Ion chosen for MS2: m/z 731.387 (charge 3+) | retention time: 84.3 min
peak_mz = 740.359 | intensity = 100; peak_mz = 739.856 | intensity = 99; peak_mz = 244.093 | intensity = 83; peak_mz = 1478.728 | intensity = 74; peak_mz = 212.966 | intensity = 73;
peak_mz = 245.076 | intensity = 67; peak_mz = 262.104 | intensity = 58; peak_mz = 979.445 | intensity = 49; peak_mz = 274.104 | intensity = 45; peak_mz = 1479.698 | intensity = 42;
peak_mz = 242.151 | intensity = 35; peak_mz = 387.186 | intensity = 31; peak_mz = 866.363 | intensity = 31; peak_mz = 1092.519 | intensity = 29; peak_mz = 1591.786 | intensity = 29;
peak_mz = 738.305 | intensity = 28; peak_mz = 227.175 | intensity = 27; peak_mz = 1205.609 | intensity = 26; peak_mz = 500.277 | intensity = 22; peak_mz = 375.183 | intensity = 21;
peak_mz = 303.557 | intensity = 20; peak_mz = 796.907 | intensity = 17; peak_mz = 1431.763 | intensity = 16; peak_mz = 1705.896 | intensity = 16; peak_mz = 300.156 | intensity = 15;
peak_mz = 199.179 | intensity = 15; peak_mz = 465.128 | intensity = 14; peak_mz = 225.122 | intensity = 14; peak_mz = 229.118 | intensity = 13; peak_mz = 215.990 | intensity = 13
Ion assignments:
- 262.104: y2
- 375.183: y3
- 274.104: b3
- 387.186: b4
- 500.277: b5
- 1478.728: b14
- 739.856: b14++
- 1591.786: b15
- 244.093: y2-H2O
- 245.076: y2-NH3
- 199.179: int(LL-CO)
- 227.175: int(LL)
- 229.118: int(DI)
- 242.151: int(LQ)
- 300.156: int(GEL)
- 740.359: b14++ isotope
Rank 1: SGELLLQGVHDDVDIILLQD 0.90
Modifications: none; Theoretical neutral mass: 2191.1372 Da; Intensity explained: 65%; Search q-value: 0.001; Cleavage: one end was not made by the enzyme; Stretches of unproven order: S1-E3, L6-D14, Q19-D20

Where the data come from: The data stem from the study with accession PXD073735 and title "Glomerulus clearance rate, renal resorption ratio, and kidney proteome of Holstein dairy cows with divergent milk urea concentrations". This sample is of Bos taurus origin. Experimental condition: strain: German Holstein; material: kidney cortex and medulla; medium: total mixed ration, 15% crude protein. Proteins were proteolysed with trypsin. Analysis was carried out on Q Exactive HF.